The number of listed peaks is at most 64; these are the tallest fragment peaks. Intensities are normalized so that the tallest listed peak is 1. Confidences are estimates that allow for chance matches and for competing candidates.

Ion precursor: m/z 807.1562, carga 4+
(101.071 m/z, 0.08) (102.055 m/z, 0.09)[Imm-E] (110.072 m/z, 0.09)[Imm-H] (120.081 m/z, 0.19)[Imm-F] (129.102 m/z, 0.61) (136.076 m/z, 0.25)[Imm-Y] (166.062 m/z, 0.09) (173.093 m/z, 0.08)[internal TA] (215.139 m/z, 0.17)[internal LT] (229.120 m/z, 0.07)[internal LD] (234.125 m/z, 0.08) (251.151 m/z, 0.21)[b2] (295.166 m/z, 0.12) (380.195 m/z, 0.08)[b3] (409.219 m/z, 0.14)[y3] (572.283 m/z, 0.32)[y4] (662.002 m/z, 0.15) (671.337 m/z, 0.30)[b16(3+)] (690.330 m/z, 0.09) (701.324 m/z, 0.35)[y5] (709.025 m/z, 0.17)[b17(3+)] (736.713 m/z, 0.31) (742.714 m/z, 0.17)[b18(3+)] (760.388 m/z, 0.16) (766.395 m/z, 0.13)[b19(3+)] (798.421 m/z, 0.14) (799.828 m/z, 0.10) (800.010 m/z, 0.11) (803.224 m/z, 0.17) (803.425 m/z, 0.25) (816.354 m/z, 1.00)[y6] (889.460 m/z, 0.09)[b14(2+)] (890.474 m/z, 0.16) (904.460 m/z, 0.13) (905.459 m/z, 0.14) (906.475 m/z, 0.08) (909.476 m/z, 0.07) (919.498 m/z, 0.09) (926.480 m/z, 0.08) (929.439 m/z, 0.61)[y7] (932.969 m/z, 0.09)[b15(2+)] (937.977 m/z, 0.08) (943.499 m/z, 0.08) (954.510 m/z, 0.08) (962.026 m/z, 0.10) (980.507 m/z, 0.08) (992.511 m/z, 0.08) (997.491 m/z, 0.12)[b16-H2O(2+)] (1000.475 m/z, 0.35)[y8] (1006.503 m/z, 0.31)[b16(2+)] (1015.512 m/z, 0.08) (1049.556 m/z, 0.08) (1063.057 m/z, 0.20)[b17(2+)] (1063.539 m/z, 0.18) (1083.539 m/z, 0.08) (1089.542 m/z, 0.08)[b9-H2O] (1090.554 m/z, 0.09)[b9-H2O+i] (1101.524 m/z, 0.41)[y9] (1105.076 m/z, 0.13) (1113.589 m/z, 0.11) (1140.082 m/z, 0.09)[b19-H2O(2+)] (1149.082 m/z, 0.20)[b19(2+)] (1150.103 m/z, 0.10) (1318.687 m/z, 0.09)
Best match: IHENLKENEIKHYESFLTALDEYFSR
Estimated confidence: probable
Not ruled out: none found
PTMs: none | Formula: C146H217N37O46 | Theoretical neutral mass: 3224.5778 Da | Mass error: +5.5 ppm | Explained intensity: 59% | Bond coverage: 12 of 25 | Protein match: Archaeal Rqc2 homolog aRqcH (rqcH, Q6LYG3) | Location: 267-292 | Order not shown by the fragments: I1-H2, N4-E14, F24-R26

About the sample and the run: Species in the dataset: Nitratidesulfovibrio vulgaris str. Hildenborough and Methanococcus maripaludis S2. Sample conditions: treatment: monoculture; material: whole cells; medium: CCMA medium, anaerobic, 37 °C; time: stationary phase. Protease for the digest: trypsin. For these measurements the instrument was Orbitrap Exploris 480 and fragmentation was done by HCD.